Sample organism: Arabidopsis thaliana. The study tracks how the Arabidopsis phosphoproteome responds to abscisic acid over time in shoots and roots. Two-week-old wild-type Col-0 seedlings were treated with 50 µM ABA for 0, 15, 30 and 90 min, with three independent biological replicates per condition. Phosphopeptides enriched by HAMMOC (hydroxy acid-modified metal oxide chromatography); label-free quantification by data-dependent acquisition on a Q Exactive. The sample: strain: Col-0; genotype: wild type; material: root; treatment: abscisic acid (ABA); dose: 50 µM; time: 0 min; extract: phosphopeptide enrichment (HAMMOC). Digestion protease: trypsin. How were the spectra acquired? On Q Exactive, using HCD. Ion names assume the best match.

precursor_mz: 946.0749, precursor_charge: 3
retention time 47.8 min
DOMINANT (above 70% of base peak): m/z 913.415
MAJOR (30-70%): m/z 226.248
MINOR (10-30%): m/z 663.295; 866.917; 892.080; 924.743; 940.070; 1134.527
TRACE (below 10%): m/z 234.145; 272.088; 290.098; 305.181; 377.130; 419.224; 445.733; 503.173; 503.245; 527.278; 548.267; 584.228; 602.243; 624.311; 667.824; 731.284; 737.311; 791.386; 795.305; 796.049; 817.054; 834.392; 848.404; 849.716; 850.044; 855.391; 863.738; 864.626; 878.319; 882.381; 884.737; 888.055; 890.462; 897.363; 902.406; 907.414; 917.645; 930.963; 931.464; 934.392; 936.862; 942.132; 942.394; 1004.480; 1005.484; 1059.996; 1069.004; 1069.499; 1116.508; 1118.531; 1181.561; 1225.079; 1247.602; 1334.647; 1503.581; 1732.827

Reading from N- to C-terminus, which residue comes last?
K = lysine.

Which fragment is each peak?
y2 at 234.15; b3-H2O at 272.09; b3 at 290.10; y3 at 305.18; b4 at 377.13; y4 at 419.22; y8++ at 445.73; b6-H3PO4 at 503.17; y9++ at 503.25; y5 at 548.27; b7-H3PO4 at 602.24; y11++ at 624.31; y6 at 663.30; y12++ at 667.82; b8-H3PO4 at 731.28; y7 at 791.39; b15++ at 795.31; y23+++ at 849.72; y23+++ isotope at 850.04; y16++ at 866.92; b9-H3PO4 at 878.32; y24+++ at 888.06; y8 at 890.46; prec-H3PO4+++ at 913.42; prec-CH4SO+++ at 924.74; y17++ at 930.96; y17++ isotope at 931.46; prec-H2O+++ at 940.07; y18++ at 1004.48; y9 at 1005.48; y19-H2O++ at 1060.00; y19++ at 1069.00; y19++ isotope at 1069.50; y10-H2O at 1116.51; y20++ at 1118.53; y10 at 1134.53; y22-H3PO4++ at 1181.56; y23-H3PO4++ at 1225.08; y11 at 1247.60; y12 at 1334.65; y16 at 1732.83

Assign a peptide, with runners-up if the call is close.
SSDSGS(+79.97)VEM(+15.99)KPTAESLEDVKDENASK
Posterior probability: 98%